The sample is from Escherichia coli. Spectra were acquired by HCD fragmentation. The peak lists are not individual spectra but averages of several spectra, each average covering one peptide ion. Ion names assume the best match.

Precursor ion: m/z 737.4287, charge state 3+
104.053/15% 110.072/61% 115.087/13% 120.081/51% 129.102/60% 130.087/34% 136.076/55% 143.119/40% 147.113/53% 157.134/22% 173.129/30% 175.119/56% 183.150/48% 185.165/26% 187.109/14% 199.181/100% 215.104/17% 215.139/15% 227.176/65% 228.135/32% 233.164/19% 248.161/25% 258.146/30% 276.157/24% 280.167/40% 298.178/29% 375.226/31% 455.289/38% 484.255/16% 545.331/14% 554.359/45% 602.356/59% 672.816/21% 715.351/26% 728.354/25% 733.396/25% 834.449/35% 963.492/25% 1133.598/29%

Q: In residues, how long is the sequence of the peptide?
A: The peptide is 21 residues long.

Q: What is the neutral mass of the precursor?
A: The value is 2209.264 Da, the product of (m/z − 1.00728) and 3.

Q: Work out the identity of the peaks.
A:
| m/z | ion |
|---|---|
| 147.113 | y1 |
| 276.157 | y2 |
| 375.226 | y3 |
| 545.331 | y5 |
| 602.356 | y6 |
| 733.396 | y7 |
| 834.449 | y8 |
| 963.492 | y9 |
| 1133.598 | y11 |
| 227.176 | b2 |
| 455.289 | b4 |
| 554.359 | b5 |
| 129.102 | y1-H2O |
| 130.087 | y1-NH3 |
| 258.146 | y2-H2O |
| 199.181 | a2 |
| 187.109 | int(DV-CO) |
| 215.104 | int(DV) |
| 228.135 | int(GGL) |
| 280.167 | int(PLS-H2O) |
| 298.178 | int(PLS) |
| 104.053 | immonium M |

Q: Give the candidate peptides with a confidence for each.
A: LLLDVIPLSLGLETMGGLVEK
Confidence in the match: 0.99
Other contenders: -

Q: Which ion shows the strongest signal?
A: That peak, m/z 199.181, is a2: the first 2 residues (LL), charge 1+, minus CO.

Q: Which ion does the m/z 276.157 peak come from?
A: The signal at m/z 276.157 is annotated y2: the last 2 residues (EK), charge 1+.

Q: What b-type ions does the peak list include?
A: b2, b4 and b5.

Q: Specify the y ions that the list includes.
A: y1, y2, y3, y5, y6, y7, y8, y9 and y11.